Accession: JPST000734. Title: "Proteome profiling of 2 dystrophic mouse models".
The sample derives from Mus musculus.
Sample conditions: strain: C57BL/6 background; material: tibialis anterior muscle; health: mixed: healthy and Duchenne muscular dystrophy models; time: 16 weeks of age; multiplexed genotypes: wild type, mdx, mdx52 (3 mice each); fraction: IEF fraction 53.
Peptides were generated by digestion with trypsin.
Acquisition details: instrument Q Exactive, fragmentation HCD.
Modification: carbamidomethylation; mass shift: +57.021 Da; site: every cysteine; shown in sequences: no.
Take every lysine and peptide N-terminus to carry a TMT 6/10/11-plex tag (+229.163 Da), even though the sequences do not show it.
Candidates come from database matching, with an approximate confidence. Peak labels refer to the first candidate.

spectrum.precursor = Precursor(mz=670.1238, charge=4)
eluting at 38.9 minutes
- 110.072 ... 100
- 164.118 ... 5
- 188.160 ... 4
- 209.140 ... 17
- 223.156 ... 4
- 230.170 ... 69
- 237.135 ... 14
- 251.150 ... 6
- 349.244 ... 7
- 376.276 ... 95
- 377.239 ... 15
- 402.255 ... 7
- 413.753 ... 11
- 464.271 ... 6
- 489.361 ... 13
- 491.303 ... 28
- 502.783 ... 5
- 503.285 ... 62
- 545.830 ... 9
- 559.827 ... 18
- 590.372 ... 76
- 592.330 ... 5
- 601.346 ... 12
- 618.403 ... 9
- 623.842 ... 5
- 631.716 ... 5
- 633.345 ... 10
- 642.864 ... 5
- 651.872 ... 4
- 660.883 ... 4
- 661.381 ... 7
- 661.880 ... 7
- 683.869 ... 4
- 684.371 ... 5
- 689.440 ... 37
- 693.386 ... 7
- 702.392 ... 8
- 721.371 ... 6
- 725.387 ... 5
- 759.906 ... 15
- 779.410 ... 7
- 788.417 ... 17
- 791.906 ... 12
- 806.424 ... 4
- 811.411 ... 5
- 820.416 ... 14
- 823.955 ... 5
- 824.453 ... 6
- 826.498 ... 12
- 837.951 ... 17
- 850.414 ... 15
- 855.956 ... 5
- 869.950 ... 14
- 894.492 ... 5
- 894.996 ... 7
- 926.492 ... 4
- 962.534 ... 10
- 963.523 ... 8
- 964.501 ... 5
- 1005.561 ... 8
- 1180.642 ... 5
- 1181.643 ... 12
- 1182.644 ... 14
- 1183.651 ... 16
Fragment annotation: 376.276 -> y1 +K; 491.303 -> y2 +D; 590.372 -> y3 +V; 689.440 -> y4 +V; 826.498 -> y5 +H; 413.753 -> y5(2+); 402.255 -> b3(2+) +SKE; 1005.561 -> b5 +SD; 503.285 -> b5(2+); 559.827 -> b6(2+) +I; 633.345 -> b7(2+) +M(+15.99); 683.869 -> b8(2+) +T; 791.906 -> b10(2+) +TN(+0.98); 820.416 -> b11(2+) +G; 869.950 -> b12(2+) +V; 926.492 -> b13(2+) +I; 725.387 -> b9-18(2+); 811.411 -> b11-18(2+); 209.140 -> int(HV-28); 223.156 -> int(IH-28); 237.135 -> int(HV); 251.150 -> int(IH); 110.072 -> H immonium; 230.170 -> cleaved tag; 684.371 -> b8(2+) iso1
Proposed peptide: SKESDIM(+15.99)TTN(+0.98)GVIHVVDK (confidence 0.95)
Calculated mass: 2676.4613 Da; Mass error: +1.8 ppm; Bond coverage: 13 of 17; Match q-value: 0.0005; Protein's organism: Mus musculus; Order taken from the database: S1-E3, S4-D5, T9-N10